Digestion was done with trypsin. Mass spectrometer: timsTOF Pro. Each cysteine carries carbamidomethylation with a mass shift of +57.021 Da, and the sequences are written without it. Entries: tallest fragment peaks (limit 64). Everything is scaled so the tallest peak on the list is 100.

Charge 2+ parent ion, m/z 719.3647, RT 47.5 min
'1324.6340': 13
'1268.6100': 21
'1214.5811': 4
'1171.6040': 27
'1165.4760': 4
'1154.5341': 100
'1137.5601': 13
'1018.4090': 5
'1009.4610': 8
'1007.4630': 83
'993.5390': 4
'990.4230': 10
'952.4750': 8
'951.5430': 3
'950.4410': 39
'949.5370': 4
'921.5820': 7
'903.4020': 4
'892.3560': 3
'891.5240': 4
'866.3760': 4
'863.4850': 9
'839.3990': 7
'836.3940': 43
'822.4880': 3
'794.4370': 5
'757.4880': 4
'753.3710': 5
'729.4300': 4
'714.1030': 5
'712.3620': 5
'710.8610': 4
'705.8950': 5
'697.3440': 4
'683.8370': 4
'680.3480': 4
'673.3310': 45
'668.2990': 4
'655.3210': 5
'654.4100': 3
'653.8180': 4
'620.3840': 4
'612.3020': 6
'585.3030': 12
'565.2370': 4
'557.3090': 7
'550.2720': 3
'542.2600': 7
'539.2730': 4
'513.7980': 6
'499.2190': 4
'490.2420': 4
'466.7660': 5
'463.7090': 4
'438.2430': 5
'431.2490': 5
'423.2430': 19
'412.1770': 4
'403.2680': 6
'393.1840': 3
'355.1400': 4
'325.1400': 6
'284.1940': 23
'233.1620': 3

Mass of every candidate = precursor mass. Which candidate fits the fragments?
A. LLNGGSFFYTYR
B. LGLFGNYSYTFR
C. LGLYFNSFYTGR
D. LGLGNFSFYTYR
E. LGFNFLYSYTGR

LGLFGNYSYTFR (B). Per candidate, the matched b and y ions number 1 for A, 8 for B, 3 for C, 4 for D and 1 for E.

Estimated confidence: 99%
Interpreted peaks: y9 = 1154.5341 | y8 = 1007.4630 | y5 = 673.3310 | y6 = 836.3940 | y7 = 950.4410 | b3 = 284.1940 | y3 = 423.2430 | y11 = 1324.6340 | b6-NH3 = 585.3030 | y8-NH3 = 990.4230 | y5-H2O = 655.3210 | p-NH3++ = 710.8610 | y11-H2O++ = 653.8180 | internal SYTF = 499.2190